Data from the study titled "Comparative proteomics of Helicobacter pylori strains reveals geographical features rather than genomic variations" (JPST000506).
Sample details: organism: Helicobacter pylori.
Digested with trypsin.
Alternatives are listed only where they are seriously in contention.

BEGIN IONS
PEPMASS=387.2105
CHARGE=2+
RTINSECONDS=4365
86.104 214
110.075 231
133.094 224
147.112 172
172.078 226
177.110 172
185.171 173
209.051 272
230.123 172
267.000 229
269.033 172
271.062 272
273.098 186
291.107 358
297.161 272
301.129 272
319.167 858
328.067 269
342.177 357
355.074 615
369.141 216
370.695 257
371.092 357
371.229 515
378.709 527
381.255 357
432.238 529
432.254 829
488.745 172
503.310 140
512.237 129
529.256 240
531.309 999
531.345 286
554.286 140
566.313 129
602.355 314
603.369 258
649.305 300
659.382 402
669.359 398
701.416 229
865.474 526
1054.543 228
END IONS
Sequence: NGAVIGDK, probability 0.99
Molecular formula: C32H56N10O12
Theoretical neutral mass: 772.4079 Da
Mass error: -1.9 ppm
Intensity explained: 26%
Bond coverage: 6 of 7
Measured neutral mass: 772.406 Da
Order taken from the database: G6-D7
What each peak is:
147.112 y(1)
319.167 y(3)
342.177 b(4)
432.238 y(4)
531.309 y(5)
602.355 y(6)
659.382 y(7)